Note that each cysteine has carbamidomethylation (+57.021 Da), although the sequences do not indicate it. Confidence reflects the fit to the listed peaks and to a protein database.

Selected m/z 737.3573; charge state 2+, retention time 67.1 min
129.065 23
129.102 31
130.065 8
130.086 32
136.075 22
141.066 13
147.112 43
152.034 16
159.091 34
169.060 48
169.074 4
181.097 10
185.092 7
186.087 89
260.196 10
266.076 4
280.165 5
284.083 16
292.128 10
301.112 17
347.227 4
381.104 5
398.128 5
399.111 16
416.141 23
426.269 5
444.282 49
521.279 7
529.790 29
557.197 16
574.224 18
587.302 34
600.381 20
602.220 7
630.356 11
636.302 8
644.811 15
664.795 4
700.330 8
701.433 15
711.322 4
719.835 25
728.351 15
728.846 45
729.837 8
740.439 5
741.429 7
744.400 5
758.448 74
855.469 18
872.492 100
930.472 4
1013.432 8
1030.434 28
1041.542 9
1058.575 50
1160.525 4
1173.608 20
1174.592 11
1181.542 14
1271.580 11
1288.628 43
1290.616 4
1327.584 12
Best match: GQDDWNGTRPSLK - very high, 99%
Monoisotopic mass: 1472.7008 Da
Precursor error: -0.5 ppm
Explained intensity: 81%
Bond coverage: 11 of 12
Peak annotations: y1+ (147.112) | y2+ (260.196) | y3+ (347.227) | y4+ (444.282) | y5+ (600.381) | y6+ (701.433) | y7+ (758.448) | y8+ (872.492) | y9+ (1058.575) | y9++ (529.790) | y10+ (1173.608) | y10++ (587.302) | y11+ (1288.628) | y11++ (644.811) | b2+ (186.087) | b3+ (301.112) | b4+ (416.141) | b5+ (602.220) | b9+ (1030.434) | b12+ (1327.584) | y1-H2O+ (129.102) | y1-NH3+ (130.086) | y4-H2O+ (426.269) | y7-H2O+ (740.439) | y7-NH3+ (741.429) | y8-NH3+ (855.469) | y9-NH3+ (1041.542) | y9-NH3++ (521.279) | y11-NH3+ (1271.580) | y11-NH3++ (636.302) | y12-NH3++ (700.330) | b2-NH3+ (169.060) | b3-NH3+ (284.083) | b4-H2O+ (398.128) | b4-NH3+ (399.111) | a5+ (574.224) | prec-H2O++ (728.351) | prec-NH3++ (728.846) | int PS (185.092) | immonium W (159.091)

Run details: The sample originates from Homo sapiens. Sample details: strain: K562; treatment: none (nuclear proteome); extract: nuclear extract, FASP digest; method: label-free, SAX fractionation; fraction: SAX pH 11. The fragments were produced by HCD.